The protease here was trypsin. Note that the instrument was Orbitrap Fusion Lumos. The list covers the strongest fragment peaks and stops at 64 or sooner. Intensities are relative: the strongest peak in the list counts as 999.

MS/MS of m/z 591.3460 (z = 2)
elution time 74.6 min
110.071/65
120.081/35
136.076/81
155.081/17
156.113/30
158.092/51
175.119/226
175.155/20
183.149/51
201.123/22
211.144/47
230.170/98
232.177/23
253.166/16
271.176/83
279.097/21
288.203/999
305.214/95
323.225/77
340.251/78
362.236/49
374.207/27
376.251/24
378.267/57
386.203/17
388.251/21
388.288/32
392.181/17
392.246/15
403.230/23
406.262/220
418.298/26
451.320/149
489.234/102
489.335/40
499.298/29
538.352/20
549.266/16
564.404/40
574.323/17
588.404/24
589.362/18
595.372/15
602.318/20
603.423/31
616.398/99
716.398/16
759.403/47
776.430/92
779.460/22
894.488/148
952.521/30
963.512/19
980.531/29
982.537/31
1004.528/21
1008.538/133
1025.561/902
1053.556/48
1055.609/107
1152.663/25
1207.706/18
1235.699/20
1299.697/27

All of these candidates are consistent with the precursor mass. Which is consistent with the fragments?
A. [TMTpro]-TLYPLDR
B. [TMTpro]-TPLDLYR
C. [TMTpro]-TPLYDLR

Selected: C, [TMTpro]-TPLYDLR.

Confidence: secure, 99%
Marked peaks: 136.076 (immonium Y), 158.092 (y1-NH3), 175.119 (y1), 183.149 (int. PL-CO), 211.144 (int. PL), 271.176 (y2-NH3), 279.097 (int. YD), 288.203 (y2), 305.214 (tag ion), 374.207 (int. PLY), 378.267 (a1), 386.203 (y3-NH3), 392.181 (int. LYD), 403.230 (y3), 406.262 (b1), 489.234 (int. PLYD), 549.266 (y4-NH3), 588.404 (a3), 602.318 (int. PLYDL), 616.398 (b3), 759.403 (y6-NH3), 776.430 (y6), 779.460 (b4), 894.488 (b5)